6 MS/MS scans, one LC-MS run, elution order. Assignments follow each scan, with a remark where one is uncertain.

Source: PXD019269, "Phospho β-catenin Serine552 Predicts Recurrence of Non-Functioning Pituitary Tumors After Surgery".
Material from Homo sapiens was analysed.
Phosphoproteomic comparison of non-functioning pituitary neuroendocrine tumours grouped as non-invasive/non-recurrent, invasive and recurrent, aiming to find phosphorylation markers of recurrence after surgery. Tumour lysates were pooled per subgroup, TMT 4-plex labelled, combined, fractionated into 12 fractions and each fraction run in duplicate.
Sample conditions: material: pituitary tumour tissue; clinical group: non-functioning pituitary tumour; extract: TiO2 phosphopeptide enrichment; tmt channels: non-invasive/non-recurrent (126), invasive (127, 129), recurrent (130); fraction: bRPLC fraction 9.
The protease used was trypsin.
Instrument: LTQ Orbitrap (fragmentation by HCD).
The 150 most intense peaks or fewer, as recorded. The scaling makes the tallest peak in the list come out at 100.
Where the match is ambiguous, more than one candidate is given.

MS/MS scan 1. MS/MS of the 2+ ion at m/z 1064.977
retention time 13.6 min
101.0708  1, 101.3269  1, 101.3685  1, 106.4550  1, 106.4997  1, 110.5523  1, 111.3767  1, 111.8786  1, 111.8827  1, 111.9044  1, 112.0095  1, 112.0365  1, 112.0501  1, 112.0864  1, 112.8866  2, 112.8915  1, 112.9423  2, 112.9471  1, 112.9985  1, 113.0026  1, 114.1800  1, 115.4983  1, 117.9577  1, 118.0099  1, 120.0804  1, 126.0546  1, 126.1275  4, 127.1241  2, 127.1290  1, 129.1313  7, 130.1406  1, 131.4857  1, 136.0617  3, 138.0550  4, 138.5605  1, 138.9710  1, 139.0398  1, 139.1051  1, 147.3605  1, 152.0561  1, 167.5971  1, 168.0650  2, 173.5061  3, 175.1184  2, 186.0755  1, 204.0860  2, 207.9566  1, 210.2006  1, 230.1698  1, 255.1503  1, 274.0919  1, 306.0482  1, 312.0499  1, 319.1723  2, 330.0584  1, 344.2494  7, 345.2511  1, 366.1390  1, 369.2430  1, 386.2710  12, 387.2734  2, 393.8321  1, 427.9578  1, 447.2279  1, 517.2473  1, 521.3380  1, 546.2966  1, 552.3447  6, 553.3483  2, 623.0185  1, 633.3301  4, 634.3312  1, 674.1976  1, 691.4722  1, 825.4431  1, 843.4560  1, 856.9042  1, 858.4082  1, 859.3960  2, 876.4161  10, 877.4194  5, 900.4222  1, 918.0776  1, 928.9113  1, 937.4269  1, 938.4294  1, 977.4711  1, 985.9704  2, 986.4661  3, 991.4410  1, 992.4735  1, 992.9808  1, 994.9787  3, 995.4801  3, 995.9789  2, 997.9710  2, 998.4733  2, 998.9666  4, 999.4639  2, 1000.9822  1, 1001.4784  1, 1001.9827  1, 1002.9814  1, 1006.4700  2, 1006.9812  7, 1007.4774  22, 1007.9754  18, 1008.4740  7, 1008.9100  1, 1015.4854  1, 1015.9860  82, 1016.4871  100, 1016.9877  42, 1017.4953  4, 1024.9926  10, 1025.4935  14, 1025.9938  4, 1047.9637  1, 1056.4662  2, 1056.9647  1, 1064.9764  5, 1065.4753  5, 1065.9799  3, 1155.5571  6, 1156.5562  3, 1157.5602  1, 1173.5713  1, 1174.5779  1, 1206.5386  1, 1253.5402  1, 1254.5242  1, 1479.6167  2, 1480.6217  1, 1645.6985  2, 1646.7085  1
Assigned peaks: 175.12 [y1], 319.17 [y3], 447.23 [y4], 546.30 [y5], 633.33 [y6], 876.42 [y8], 991.44 [y9], 1206.54 [y11], 1479.62 [y14], 386.27 [b1], 1253.54 [b9], 858.41 [y8-H2O], 859.40 [y8-NH3], 1645.70 [y16-H3PO4], 552.34 [b3-H3PO4], 825.44 [b6-H3PO4], 1155.56 [b9-H3PO4], 856.90 [b14-H3PO4++], 900.42 [b15-H3PO4++], 1015.99 [precursor-H3PO4++], 1056.47 [precursor-NH3++], 1064.98 [precursor++], 101.07 [imm. Q], 112.09 [imm. R-NH3], 230.17 [tag ion], 126.13 [reporter], 127.12 [reporter], 127.13 [reporter], 129.13 [reporter], 130.14 [reporter], 387.27 [b1 isotope], 553.35 [b3-H3PO4 isotope], 634.33 [y6 isotope], 877.42 [y8 isotope], 1016.49 [precursor-H3PO4++ isotope], 1016.99 [precursor-H3PO4++ 2nd isotope], 1017.50 [precursor-H3PO4++ 3rd isotope], 1056.96 [precursor-NH3++ isotope], 1065.48 [precursor++ isotope], 1065.98 [precursor++ 2nd isotope], 1156.56 [b9-H3PO4 isotope], 1157.56 [b9-H3PO4 2nd isotope], 1480.62 [y14 isotope], 1646.71 [y16-H3PO4 isotope]
Candidates, best first:
1) (tmt)-RPS(ph)GSEQSDNESVQSGR (strong)
2) (tmt)-RPSGS(ph)EQSDNESVQSGR (very weak)
Too few site-determining ions to place the modification firmly.
Elemental formula: C77[13C]4H135N27[15N]O37P; Matched intensity: 66%; Measured neutral mass: 2127.939 Da; Residues the ladder does not order: P2-S3, G4-E6, Q7-S8, N10-E11, S15-G16

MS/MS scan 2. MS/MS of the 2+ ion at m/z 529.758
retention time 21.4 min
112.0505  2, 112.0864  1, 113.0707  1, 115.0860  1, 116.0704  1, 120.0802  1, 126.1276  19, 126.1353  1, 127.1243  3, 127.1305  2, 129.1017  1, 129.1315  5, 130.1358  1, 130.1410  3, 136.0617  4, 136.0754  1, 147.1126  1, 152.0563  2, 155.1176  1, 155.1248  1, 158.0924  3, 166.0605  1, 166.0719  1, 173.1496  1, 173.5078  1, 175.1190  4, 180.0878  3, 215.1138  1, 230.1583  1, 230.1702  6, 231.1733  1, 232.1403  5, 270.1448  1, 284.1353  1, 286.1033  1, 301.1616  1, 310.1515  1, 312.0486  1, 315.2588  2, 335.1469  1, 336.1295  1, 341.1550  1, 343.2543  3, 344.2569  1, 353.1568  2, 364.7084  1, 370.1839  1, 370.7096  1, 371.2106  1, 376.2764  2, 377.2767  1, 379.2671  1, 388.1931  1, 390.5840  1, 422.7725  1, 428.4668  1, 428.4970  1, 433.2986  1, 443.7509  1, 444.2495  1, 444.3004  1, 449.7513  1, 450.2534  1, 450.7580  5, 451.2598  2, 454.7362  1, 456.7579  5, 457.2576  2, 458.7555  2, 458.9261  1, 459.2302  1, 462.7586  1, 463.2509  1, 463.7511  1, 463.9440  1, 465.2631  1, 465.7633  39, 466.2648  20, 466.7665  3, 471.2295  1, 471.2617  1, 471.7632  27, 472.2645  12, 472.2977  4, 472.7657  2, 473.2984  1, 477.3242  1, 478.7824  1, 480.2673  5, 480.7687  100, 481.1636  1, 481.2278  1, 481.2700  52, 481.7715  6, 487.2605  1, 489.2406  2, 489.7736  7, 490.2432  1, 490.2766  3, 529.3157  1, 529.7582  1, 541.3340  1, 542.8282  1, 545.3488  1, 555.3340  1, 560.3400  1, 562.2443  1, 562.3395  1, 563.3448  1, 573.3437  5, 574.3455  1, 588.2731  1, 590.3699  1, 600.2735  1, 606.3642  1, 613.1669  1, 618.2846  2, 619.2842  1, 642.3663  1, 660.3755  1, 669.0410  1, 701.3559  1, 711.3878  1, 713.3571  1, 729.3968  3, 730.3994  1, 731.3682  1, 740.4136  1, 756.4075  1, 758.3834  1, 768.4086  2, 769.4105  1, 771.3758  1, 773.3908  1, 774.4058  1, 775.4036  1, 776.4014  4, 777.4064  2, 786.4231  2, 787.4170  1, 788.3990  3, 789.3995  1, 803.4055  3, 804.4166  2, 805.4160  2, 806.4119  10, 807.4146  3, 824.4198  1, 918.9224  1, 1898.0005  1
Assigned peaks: 175.12 [y1], 232.14 [y2], 343.25 [b1], 472.30 [b2], 573.34 [b3], 660.38 [b4], 158.09 [y1-NH3], 215.11 [y2-NH3], 301.16 [y3-H3PO4], 388.19 [y4-H3PO4], 489.24 [y5-H3PO4], 618.28 [y6-H3PO4], 555.33 [b3-H2O], 642.37 [b4-H2O], 729.40 [b5-H3PO4], 786.42 [b6-H3PO4], 315.26 [a1], 444.30 [a2], 545.35 [a3], 480.77 [precursor-H3PO4++], 529.76 [precursor++], 112.09 [imm. R-NH3], 230.17 [tag ion], 126.13 [reporter], 126.14 [reporter], 127.12 [reporter], 127.13 [reporter], 129.13 [reporter], 130.14 [reporter], 130.14 [reporter], 231.17 [tag ion isotope], 344.26 [b1 isotope], 473.30 [b2 isotope], 481.27 [precursor-H3PO4++ isotope], 481.77 [precursor-H3PO4++ 2nd isotope], 490.24 [y5-H3PO4 isotope], 574.35 [b3 isotope], 619.28 [y6-H3PO4 isotope], 730.40 [b5-H3PO4 isotope]
Candidates, best first:
1) (tmt)-LETSS(ph)GR (moderate)
2) (tmt)-LETS(ph)SGR (very weak)
Too few site-determining ions to place the modification firmly.
Measured neutral mass: 1057.501 Da

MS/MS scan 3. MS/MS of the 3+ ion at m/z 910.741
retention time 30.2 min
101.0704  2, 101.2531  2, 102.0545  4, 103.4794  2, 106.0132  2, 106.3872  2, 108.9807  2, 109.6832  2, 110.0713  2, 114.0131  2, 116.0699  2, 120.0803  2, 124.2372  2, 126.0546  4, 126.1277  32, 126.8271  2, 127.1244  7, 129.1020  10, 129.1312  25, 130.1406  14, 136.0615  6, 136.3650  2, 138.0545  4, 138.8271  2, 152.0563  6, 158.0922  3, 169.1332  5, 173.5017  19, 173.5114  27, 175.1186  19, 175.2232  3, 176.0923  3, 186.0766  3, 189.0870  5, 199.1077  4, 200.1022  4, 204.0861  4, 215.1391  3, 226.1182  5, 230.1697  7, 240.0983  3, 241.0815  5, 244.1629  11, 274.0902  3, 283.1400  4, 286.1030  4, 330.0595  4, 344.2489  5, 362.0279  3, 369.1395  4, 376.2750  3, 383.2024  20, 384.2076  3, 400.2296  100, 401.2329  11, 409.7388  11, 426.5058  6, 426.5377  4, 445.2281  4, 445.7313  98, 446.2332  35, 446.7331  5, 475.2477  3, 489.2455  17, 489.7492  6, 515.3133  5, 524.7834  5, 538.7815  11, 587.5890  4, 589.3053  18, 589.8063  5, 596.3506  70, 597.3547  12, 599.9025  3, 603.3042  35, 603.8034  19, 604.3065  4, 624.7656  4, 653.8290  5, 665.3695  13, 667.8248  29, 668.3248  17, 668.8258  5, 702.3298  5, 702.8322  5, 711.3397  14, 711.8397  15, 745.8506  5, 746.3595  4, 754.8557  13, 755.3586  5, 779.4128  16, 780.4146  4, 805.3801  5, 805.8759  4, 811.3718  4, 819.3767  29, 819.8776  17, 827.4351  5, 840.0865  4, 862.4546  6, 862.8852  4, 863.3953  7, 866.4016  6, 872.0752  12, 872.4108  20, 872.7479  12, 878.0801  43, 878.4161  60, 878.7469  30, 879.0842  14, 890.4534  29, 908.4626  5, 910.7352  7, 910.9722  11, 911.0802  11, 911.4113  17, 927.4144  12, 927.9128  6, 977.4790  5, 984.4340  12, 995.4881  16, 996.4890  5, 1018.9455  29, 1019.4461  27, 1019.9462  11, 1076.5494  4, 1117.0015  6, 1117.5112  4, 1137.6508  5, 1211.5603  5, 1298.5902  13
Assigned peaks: 175.12 [y1], 400.23 [y3], 596.35 [y5], 515.31 [b2], 890.45 [b5], 445.73 [b5++], 977.48 [b6], 489.25 [b6++], 1076.55 [b7], 538.78 [b7++], 603.30 [b8++], 667.82 [b9++], 711.34 [b10++], 754.86 [b11++], 819.38 [b12++], 862.89 [b13++], 927.41 [b14++], 984.43 [b15++], 158.09 [y1-NH3], 383.20 [y3-NH3], 665.37 [y6-H3PO4], 779.41 [y7-H3PO4], 908.46 [y8-H3PO4], 995.49 [y9-H3PO4], 1211.56 [y11-H3PO4], 1298.59 [y12-H3PO4], 702.33 [b10-H2O++], 702.83 [b10-NH3++], 745.85 [b11-H2O++], 1018.95 [b16-H3PO4++], 1117.00 [b18-H3PO4++], 862.45 [a5], 878.08 [precursor-H3PO4+++], 910.74 [precursor+++], 226.12 [internal PQ], 101.07 [imm. Q], 102.05 [imm. E], 230.17 [tag ion], 126.13 [reporter], 127.12 [reporter], 129.13 [reporter], 130.14 [reporter], 384.21 [y3-NH3 isotope], 401.23 [y3 isotope], 446.23 [b5++ isotope], 446.73 [b5++ 2nd isotope], 489.75 [b6++ isotope], 597.35 [y5 isotope], 603.80 [b8++ isotope], 604.31 [b8++ 2nd isotope], 668.32 [b9++ isotope], 668.83 [b9++ 2nd isotope], 711.84 [b10++ isotope], 755.36 [b11++ isotope], 780.41 [y7-H3PO4 isotope], 819.88 [b12++ isotope], 878.42 [precursor-H3PO4+++ isotope], 878.75 [precursor-H3PO4+++ 2nd isotope], 879.08 [precursor-H3PO4+++ 3rd isotope], 927.91 [b14++ isotope], 996.49 [y9-H3PO4 isotope], 1019.45 [b16-H3PO4++ isotope], 1019.95 [b16-H3PO4++ 2nd isotope], 1117.51 [b18-H3PO4++ isotope]
Candidates, best first:
1) (tmt)-REPYDSVEESSESENS(ph)PVPQR (very strong)
Elemental formula: C107[13C]4H174N30[15N]O47P; Matched intensity: 74%; Measured neutral mass: 2729.201 Da; Residues the ladder does not order: R1-E2, P3-D5, P17-V18, P19-Q20

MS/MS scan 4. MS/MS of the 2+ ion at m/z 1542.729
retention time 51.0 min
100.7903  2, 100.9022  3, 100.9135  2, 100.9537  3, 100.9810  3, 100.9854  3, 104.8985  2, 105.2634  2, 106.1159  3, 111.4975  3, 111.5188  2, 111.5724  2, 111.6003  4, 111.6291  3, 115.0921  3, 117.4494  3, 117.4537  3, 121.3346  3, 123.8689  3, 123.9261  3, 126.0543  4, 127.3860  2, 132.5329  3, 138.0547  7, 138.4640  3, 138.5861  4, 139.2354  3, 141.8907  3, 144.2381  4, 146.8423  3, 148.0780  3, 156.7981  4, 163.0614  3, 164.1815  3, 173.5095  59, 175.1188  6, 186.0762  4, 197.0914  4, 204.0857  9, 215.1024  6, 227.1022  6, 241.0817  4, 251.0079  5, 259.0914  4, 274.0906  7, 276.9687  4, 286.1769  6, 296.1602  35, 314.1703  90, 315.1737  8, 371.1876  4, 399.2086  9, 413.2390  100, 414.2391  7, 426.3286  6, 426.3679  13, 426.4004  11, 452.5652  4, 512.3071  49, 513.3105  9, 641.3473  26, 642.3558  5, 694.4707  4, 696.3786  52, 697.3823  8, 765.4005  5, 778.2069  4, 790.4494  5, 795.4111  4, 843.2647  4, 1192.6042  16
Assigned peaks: 175.12 [y1], 399.21 [y3], 696.38 [y6], 215.10 [b2], 314.17 [b3], 413.24 [b4], 512.31 [b5], 641.35 [b6], 765.40 [y7-H3PO4], 1192.60 [y12-H3PO4], 197.09 [b2-H2O], 296.16 [b3-H2O], 286.18 [a3], 227.10 [internal EP], 315.17 [b3 isotope], 414.24 [b4 isotope], 513.31 [b5 isotope], 642.36 [b6 isotope], 697.38 [y6 isotope]
Candidates, best first:
1) (ac)-ATVVVEATEPEPSGSIANPAASTS(ph)PSLSHR (strong)
Elemental formula: C127H207N36O51P; Matched intensity: 63%; Measured neutral mass: 3083.443 Da; Residues the ladder does not order: A1-T2, A7-S24, P25-L27, S28-H29

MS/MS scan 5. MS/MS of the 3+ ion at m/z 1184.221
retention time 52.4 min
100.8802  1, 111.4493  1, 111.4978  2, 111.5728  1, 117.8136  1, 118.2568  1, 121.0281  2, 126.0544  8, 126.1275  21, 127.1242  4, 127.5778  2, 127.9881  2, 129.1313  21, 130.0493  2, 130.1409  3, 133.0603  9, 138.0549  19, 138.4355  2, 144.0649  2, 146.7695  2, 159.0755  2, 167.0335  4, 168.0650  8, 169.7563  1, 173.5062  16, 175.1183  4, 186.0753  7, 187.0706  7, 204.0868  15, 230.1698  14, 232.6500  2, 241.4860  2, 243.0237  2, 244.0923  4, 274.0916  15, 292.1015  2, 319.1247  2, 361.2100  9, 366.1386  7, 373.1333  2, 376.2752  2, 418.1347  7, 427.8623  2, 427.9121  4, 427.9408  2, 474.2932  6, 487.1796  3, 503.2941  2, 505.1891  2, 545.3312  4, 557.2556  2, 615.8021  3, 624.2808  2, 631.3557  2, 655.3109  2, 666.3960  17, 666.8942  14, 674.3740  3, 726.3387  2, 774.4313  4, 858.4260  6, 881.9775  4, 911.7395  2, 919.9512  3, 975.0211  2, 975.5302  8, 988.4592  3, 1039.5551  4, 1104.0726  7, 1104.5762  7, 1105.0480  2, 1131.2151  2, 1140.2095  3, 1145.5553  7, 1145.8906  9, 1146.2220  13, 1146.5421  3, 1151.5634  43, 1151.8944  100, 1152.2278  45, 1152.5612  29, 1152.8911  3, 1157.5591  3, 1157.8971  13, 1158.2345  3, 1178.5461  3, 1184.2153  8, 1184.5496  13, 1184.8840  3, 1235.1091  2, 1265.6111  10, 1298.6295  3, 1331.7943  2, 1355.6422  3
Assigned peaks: 175.12 [y1], 503.29 [y4], 631.36 [y5], 1331.79 [y9], 666.40 [y9++], 774.43 [y11++], 881.98 [y13++], 975.02 [y15++], 1039.56 [y16++], 1104.07 [y17++], 1355.64 [y22++], 361.21 [b1], 474.29 [b2], 545.33 [b3], 674.37 [b4], 858.43 [b6-H3PO4], 1151.56 [precursor-H3PO4+++], 1178.55 [precursor-NH3+++], 1184.22 [precursor+++], 230.17 [tag ion], 126.13 [reporter], 127.12 [reporter], 129.13 [reporter], 130.14 [reporter], 666.89 [y9++ isotope], 1104.58 [y17++ isotope], 1151.89 [precursor-H3PO4+++ isotope], 1152.23 [precursor-H3PO4+++ 2nd isotope], 1152.56 [precursor-H3PO4+++ 3rd isotope], 1184.55 [precursor+++ isotope], 1184.88 [precursor+++ 2nd isotope]
Candidates, best first:
1) (tmt)-MLAES(ph)DESGDEESVSQTDK(tmt)TELQNTLR (strong)
2) (tmt)-MLAESDES(ph)GDEESVSQTDK(tmt)TELQNTLR (very weak)
Too few site-determining ions to place the modification firmly.
Elemental formula: C136[13C]8H239N36[15N]2O61PS; Matched intensity: 59%; Measured neutral mass: 3549.641 Da; Residues the ladder does not order: D6-D10, S13-V14, S15-Q16, T17-D18, K19-L22, N24-L26

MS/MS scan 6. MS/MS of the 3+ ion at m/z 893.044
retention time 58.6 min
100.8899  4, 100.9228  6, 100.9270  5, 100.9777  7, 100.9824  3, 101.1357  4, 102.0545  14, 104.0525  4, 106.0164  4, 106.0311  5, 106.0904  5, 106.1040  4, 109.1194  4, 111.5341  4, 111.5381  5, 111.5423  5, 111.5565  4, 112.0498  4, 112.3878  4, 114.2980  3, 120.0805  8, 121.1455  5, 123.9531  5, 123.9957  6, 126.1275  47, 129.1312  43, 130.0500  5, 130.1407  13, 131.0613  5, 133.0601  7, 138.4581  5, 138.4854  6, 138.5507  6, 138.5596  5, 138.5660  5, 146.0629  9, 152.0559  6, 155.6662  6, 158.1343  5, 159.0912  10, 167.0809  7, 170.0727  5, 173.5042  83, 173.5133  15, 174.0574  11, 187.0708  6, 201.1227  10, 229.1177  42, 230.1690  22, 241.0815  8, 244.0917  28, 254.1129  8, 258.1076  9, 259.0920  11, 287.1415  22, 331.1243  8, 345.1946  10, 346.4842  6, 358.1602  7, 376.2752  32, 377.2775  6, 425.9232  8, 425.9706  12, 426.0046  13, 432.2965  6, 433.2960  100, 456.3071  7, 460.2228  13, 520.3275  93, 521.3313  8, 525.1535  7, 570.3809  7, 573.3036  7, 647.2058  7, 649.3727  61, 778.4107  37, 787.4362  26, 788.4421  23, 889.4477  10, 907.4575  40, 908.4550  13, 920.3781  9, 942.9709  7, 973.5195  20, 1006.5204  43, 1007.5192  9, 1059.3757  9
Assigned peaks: 376.28 [y1], 433.30 [y2], 520.33 [y3], 649.37 [y4], 778.41 [y5], 907.46 [y6], 1006.52 [y7], 174.06 [b1], 287.14 [b2], 889.45 [y6-H2O], 146.06 [a1], 201.12 [internal LD-CO], 229.12 [internal LD], 241.08 [internal EE-H2O], 259.09 [internal EE], 358.16 [internal DEI], 102.05 [imm. E], 104.05 [imm. M], 230.17 [tag ion], 126.13 [reporter], 129.13 [reporter], 130.14 [reporter], 377.28 [y1 isotope], 521.33 [y3 isotope], 908.46 [y6 isotope], 1007.52 [y7 isotope]
Candidates, best first:
1) (ac)-MLDPS(ph)SSEEESDEIVEEESGK(tmt) (very weak)
2) (ac)-MLDPSSS(ph)EEESDEIVEEESGK(tmt) (very weak)
3) (ac)-MLDPSSSEEES(ph)DEIVEEESGK(tmt) (very weak)
4) (ac)-MLDPSS(ph)SEEESDEIVEEESGK(tmt) (very weak)
Too few site-determining ions to place the modification firmly.
Measured neutral mass: 2676.110 Da